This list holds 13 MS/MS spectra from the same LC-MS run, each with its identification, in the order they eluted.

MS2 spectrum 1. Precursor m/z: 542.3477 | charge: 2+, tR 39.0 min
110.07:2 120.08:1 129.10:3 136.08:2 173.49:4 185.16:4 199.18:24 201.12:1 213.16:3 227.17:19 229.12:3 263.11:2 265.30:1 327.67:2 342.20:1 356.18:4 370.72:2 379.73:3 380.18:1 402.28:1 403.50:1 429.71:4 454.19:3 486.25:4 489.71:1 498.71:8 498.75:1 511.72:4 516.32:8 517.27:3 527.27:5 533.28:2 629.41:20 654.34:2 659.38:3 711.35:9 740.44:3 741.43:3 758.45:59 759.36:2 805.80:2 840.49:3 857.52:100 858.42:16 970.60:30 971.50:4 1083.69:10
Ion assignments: y(3) (402.28) | y(4) (516.32) | y(5) (629.41) | y(6) (758.45) | y(6) 2+ (379.73) | y(7) (857.52) | y(8) (970.60) | b(2) (227.17) | y(6)-H2O (740.44) | y(6)-NH3 (741.43) | y(6)-H2O 2+ (370.72) | y(7)-NH3 (840.49) | a(2) (199.18) | precursor (1083.69) | internal LV-CO (185.16) | internal VE-CO (201.12) | internal LV (213.16) | internal VE (229.12) | internal LVE (342.20)
Putative peptide: ILVEINKRV
Probability: 99%

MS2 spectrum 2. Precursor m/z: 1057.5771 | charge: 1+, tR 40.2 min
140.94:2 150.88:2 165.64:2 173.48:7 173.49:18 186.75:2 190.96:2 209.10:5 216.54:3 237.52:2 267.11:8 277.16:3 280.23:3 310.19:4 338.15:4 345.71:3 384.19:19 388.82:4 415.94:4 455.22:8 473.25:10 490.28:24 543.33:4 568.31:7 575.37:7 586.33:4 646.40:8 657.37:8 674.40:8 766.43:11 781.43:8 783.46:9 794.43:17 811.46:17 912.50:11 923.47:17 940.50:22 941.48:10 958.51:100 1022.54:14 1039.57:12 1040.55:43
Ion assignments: y(3) (384.19) | y(4) (455.22) | y(5) (568.31) | y(7) (781.43) | b(2) (277.16) | b(4) (490.28) | b(6) (674.40) | b(7) (811.46) | b(8) (940.50) | b(4)-NH3 (473.25) | b(5)-NH3 (586.33) | b(6)-NH3 (657.37) | b(7)-NH3 (794.43) | b(8)-NH3 (923.47) | a(6) (646.40) | a(7) (783.46) | a(8) (912.50) | precursor-H2O (1039.57) | precursor-NH3 (1040.55) | internal AH (209.10) | internal HE (267.11) | internal AHE (338.15)
Putative peptide: YLGRLAHEV
Probability: 99%

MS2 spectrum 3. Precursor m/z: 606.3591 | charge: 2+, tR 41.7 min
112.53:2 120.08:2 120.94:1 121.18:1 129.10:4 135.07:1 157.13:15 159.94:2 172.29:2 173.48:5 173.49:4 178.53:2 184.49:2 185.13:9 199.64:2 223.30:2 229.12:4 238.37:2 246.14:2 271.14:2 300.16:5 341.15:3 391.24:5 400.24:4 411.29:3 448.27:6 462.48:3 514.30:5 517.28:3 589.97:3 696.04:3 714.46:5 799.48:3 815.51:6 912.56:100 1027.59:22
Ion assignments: y(2) (246.14) | y(6) (714.46) | y(7) (815.51) | y(8) (912.56) | y(9) (1027.59) | y(9) 2+ (514.30) | b(2) (185.13) | b(3) (300.16) | y(2)-NH3 (229.12) | y(8)-NH3 2+ (448.27) | a(2) (157.13)
Putative peptide: ALDPTARKINL
Probability: 99%

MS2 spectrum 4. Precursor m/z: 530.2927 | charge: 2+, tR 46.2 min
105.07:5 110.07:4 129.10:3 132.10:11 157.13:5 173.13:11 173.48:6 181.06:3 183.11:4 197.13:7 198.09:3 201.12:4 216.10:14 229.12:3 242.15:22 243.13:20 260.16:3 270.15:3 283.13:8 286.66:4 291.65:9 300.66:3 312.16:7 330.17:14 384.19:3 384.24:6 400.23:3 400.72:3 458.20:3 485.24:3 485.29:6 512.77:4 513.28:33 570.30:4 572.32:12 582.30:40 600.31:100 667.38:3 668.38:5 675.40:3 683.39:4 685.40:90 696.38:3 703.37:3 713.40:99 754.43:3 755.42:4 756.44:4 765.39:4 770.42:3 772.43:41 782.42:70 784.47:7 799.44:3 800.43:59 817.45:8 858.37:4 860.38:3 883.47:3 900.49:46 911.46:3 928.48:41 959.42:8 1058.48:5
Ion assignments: y(1) (132.10) | y(2) (260.16) | b(3) (384.24) | b(4) (513.28) | b(5) (600.31) | b(5) 2+ (300.66) | b(6) (713.40) | b(7) (800.43) | b(7) 2+ (400.72) | b(8) (928.48) | y(2)-H2O (242.15) | y(2)-NH3 (243.13) | y(3)-NH3 (330.17) | b(5)-H2O (582.30) | b(5)-H2O 2+ (291.65) | b(6)-NH3 (696.38) | b(7)-H2O (782.42) | b(8)-NH3 (911.46) | a(4) (485.29) | a(5) (572.32) | a(6) (685.40) | a(7) (772.43) | a(8) (900.49) | internal SL-CO (173.13) | internal SL-H2O (183.11) | internal SQ-H2O (198.09) | internal SL (201.12) | internal SQ (216.10)
Putative peptide: RINESLSQL
Probability: 99%

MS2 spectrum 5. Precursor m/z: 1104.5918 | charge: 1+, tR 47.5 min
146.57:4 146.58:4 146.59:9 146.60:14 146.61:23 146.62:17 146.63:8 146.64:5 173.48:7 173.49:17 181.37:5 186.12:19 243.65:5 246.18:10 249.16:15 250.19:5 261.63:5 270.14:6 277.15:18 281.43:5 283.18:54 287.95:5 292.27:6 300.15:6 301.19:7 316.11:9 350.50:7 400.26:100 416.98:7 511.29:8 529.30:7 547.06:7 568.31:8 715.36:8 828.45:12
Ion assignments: y(2) (246.18) | y(4) (400.26) | y(5) (529.30) | y(7) (715.36) | y(8) (828.45) | b(2) (277.15) | y(5)-H2O (511.29) | y(6)-H2O (568.31) | a(2) (249.16) | internal GK (186.12) | internal PGK (283.18) | internal LEG (300.15) | internal EGE (316.11)
Putative peptide: YILEGEPGKV
Probability: 99%

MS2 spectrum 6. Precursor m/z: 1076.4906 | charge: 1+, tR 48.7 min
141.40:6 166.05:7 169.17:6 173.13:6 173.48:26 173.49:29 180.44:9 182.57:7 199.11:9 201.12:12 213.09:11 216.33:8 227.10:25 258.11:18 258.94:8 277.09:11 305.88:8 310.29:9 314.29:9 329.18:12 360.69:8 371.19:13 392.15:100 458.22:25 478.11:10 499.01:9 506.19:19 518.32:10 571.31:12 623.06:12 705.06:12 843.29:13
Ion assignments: y(1) (166.05) | y(3) (392.15) | y(4) (506.19) | b(2) (201.12) | b(3) (329.18) | b(4) (458.22) | b(5) (571.31) | y(2)-H2O (277.09) | a(2) (173.13) | internal PE-CO (199.11) | internal PE (227.10) | internal QE (258.11) | internal LQE (371.19)
Putative peptide: SLQELNPEM(ox)
Probability: 99%

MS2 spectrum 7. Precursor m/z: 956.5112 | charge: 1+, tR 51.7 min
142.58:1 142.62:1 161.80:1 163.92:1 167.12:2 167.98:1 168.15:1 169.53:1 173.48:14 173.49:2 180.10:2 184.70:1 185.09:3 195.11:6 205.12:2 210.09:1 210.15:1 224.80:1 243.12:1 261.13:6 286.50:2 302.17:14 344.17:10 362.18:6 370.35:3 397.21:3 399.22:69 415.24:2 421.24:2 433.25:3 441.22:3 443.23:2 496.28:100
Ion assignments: y(2) (205.12) | y(3) (302.17) | y(4) (399.22) | y(5) (496.28) | b(2) (261.13) | b(3) (362.18) | b(4)-H2O (443.23) | internal PP-CO (167.12) | internal PS (185.09) | internal PP (195.11)
Putative peptide: IM(ox)TVPPPSV
Probability: 99%

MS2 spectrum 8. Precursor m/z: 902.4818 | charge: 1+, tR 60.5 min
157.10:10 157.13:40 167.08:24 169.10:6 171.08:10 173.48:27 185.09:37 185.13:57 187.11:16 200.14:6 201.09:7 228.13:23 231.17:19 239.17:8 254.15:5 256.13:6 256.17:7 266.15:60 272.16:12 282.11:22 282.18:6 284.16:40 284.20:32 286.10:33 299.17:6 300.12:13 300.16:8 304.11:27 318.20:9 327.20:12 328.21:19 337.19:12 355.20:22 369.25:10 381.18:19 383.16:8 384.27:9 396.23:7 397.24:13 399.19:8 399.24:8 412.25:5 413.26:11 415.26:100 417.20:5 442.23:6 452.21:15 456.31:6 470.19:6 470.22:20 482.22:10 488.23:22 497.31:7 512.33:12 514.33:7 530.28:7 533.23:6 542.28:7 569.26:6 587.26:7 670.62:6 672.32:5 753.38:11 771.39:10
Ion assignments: y(2) (231.17) | y(3) (318.20) | y(4) (415.26) | y(5) (530.28) | b(2) (185.13) | b(3) (272.16) | b(5) (488.23) | b(7) (672.32) | b(8) (771.39) | y(4)-H2O (397.24) | b(4)-H2O (355.20) | b(5)-H2O (470.22) | b(8)-H2O (753.38) | a(2) (157.13) | internal PSV-H2O (266.15) | internal DPS-H2O (282.11) | internal PSV (284.16) | internal STD-H2O (286.10) | internal DPS (300.12) | internal STD (304.11) | internal DPSV (399.19) | internal LSTD (417.20)
Putative peptide: ALSTDPSVL
Probability: 99%

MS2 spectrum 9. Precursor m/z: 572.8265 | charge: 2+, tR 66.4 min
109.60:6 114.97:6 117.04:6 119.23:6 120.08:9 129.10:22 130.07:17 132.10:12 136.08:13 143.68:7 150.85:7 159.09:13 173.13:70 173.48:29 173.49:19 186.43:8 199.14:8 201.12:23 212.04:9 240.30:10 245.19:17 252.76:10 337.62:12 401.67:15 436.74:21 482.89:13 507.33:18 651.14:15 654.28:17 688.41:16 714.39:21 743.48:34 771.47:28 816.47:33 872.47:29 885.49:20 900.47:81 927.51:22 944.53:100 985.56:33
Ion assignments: y(1) (132.10) | y(2) (245.19) | y(5) (688.41) | y(6) (816.47) | y(7) (944.53) | b(2) (201.12) | b(6) (714.39) | b(7) (900.47) | y(7)-NH3 (927.51) | a(2) (173.13) | a(7) (872.47) | imm W (159.09)
Putative peptide: SLQQRTWLI
Probability: 99%

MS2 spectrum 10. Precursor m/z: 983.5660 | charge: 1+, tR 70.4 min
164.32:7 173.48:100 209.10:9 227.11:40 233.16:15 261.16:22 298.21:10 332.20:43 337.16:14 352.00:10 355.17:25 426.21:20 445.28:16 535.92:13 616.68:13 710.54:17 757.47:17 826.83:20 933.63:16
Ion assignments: y(2) (227.11) | y(4) (355.17) | y(5) (426.21) | b(2) (261.16) | b(3) (332.20) | b(4) (445.28) | y(2)-H2O (209.10) | y(4)-H2O (337.16) | a(2) (233.16) | internal LAL (298.21)
Putative peptide: FLALLAGAHA
Probability: 99%

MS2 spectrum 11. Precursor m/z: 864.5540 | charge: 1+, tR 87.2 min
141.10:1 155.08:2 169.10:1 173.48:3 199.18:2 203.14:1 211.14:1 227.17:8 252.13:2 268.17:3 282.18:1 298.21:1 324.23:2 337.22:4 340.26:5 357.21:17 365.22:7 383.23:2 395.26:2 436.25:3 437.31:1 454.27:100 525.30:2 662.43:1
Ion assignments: y(2) (203.14) | y(4) (357.21) | y(5) (454.27) | y(6) (525.30) | b(2) (227.17) | b(3) (340.26) | b(7) (662.43) | a(2) (199.18) | internal AP-CO (141.10) | internal PG (155.08) | internal AP (169.10) | internal PPG (252.13) | internal PGL (268.17) | internal LAP (282.18) | internal LLA (298.21) | internal PPGL (365.22) | internal LLAP (395.26)
Putative peptide: LLLAPPGLA
Probability: 98%

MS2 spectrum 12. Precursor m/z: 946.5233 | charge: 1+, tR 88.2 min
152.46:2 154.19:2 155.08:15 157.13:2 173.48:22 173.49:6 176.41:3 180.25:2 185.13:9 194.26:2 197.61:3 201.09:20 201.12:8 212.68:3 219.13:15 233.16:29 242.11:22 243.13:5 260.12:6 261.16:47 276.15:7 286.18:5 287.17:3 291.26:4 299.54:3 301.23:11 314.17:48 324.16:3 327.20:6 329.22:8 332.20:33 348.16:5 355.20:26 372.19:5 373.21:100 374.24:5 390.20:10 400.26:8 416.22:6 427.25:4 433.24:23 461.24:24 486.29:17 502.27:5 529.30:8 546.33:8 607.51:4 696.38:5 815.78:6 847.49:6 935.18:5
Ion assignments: y(2) (219.13) | y(3) (276.15) | y(4) (373.21) | y(5) (486.29) | b(2) (261.16) | b(3) (332.20) | b(4) (461.24) | y(2)-H2O (201.12) | y(4)-H2O (355.20) | a(2) (233.16) | a(4) (433.24) | internal PG (155.08) | internal LA-CO (157.13) | internal LA (185.13) | internal AE (201.09) | internal PGS (242.11) | internal EL (243.13) | internal LAE (314.17) | internal LAEL (427.25)
Putative peptide: FLAELPGSL
Probability: 99%

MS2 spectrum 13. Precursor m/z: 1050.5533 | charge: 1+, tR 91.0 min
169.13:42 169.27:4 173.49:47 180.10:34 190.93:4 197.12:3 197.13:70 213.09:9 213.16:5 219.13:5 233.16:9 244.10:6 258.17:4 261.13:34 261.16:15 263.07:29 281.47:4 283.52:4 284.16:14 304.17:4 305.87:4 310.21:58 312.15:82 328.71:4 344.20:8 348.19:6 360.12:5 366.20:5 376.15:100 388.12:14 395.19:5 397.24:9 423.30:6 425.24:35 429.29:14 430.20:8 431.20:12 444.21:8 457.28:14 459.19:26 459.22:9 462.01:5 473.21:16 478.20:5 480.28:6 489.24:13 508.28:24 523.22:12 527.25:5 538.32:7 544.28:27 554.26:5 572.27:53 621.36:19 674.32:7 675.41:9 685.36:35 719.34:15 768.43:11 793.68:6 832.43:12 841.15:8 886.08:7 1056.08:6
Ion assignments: y(2) (219.13) | y(3) (366.20) | y(6) (675.41) | b(2) (261.13) | b(3) (376.15) | b(4) (473.21) | b(5) (572.27) | b(6) (685.36) | b(7) (832.43) | y(3)-H2O (348.19) | b(2)-CH4SO (197.13) | b(3)-CH4SO (312.15) | b(5)-CH4SO (508.28) | b(5)-H2O (554.26) | b(6)-CH4SO (621.36) | b(7)-CH4SO (768.43) | a(5) (544.28) | internal PVI (310.21) | internal M(ox)DP (360.12) | internal DPVI (425.24) | internal PVIF (457.28) | internal M(ox)DPV (459.19)
Putative peptide: LM(ox)DPVIFTV
Probability: 99%

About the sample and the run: The biological source of the sample is Homo sapiens. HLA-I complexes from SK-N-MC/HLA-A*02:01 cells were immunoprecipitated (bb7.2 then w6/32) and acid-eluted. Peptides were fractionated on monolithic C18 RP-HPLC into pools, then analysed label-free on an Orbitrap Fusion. Recorded for this sample: run type: fraction series; strain: SK-N-MC expressing HLA-A*02:01; material: cells; health: Ewing sarcoma; treatment: untreated; extract: HLA class I peptides (bb7.2 immunoprecipitation); fraction: 7. The peptides were analyzed without enzymatic digestion. MS/MS acquired on Orbitrap Fusion.